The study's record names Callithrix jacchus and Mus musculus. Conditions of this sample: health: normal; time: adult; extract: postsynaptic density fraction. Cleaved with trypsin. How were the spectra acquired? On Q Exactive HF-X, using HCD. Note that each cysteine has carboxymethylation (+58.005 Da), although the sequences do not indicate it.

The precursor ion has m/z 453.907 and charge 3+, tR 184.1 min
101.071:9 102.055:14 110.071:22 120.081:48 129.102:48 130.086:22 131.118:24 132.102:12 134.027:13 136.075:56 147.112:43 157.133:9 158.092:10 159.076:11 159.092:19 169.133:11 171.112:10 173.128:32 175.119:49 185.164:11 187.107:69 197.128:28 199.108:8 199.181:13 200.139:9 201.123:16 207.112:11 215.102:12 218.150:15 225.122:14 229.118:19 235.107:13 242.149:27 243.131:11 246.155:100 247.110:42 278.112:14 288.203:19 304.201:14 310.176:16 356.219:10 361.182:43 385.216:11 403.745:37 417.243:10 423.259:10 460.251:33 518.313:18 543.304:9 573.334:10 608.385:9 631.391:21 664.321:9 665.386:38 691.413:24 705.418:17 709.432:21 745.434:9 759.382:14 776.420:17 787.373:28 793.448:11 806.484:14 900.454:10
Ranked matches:
1. CLLRN[+0.9840]GALVDAR (95%)
Elemental formula: C56H98N18O19S; Monoisotopic mass: 1358.6976 Da; Matched intensity: 29%; Residues whose order the peaks leave open: C1-L2, L3-A7
Ions assigned: y2 at 246.16; y1 at 175.12; y3 at 361.18; a2 at 247.11; y4 at 460.25; b7 at 787.37; int GAL at 242.15; a7 at 759.38; a1 at 134.03; int LRN[+0.9840] at 385.22; y5 at 573.33; b8 at 900.45; y1-NH3 at 158.09; y10 2+ at 543.30